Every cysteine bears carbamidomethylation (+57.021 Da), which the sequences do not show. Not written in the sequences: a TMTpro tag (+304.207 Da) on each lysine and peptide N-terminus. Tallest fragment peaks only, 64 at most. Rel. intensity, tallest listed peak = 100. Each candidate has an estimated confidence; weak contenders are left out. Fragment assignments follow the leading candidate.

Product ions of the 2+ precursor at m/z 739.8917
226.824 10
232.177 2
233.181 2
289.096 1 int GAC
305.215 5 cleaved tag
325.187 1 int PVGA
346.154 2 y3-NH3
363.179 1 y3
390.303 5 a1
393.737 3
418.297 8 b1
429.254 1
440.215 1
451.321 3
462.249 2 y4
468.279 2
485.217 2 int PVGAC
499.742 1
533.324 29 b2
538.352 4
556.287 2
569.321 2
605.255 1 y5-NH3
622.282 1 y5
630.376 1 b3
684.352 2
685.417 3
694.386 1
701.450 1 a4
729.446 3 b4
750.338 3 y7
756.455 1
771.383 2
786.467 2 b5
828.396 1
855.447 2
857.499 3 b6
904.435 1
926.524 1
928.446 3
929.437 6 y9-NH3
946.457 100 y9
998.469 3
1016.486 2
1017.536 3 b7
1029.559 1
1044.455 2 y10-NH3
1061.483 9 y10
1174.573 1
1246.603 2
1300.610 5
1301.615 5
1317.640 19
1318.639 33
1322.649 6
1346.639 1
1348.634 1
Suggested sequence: IDPVGACVGMR
Confidence: confident, 99%
Alternative assignments: nothing close
Mods: only the fixed ones | Formula: C56[13C]7H108N16[15N]2O18S2 | Share of listed intensity explained: 59% | Bonds covered: 8 of 10 | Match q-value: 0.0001 | Observed mass: 1477.769 Da

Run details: Digestion was done with trypsin. Instrument: Orbitrap Fusion Lumos.